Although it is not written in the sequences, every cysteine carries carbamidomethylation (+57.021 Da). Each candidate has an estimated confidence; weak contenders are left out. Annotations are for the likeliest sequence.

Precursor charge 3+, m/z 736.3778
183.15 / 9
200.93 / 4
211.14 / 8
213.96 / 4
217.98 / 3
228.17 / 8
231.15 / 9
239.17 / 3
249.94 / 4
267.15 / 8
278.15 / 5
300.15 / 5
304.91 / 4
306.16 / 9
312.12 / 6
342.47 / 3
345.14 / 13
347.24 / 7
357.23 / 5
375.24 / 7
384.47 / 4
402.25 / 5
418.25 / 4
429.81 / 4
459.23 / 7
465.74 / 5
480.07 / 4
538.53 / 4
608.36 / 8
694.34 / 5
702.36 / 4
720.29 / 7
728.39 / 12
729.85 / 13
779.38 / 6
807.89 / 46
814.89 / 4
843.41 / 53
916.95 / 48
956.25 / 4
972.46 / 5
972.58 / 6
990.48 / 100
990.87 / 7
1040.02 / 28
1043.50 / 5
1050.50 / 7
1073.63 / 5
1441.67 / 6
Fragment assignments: b2-NH3 211.14; b2 228.17; a3 347.24; b3-H2O 357.23; b3 375.24; y3 402.25; y7^2+ 465.74; y11^2+ 694.34; y12^2+ 729.85; y13^2+ 779.38; y14^2+ 807.89; y15^2+ 843.41; y16^2+ 916.95; y17^2+ 990.48; y18^2+ 1040.02; y12-NH3 1441.67
Candidate: KVFFAGVAAEQENERENIR
Confidence: 0.99
PTMs: none
Chemical formula: C96H151N29O31
Mass error: -0.7 ppm
Intensity explained: 65%
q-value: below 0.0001
From protein: Uncharacterized protein (CTHT_0064380, G0SEN5)
Organism: Chaetomium thermophilum
Observed mass: 2206.112 Da

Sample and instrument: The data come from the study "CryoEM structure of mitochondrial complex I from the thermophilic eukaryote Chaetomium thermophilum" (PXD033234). Sampled organism(s): Thermochaetoides thermophila. Recorded for this sample: material: purified mitochondrial complex I. For digestion, trypsin was used. Instrument: Orbitrap Fusion Lumos, HCD.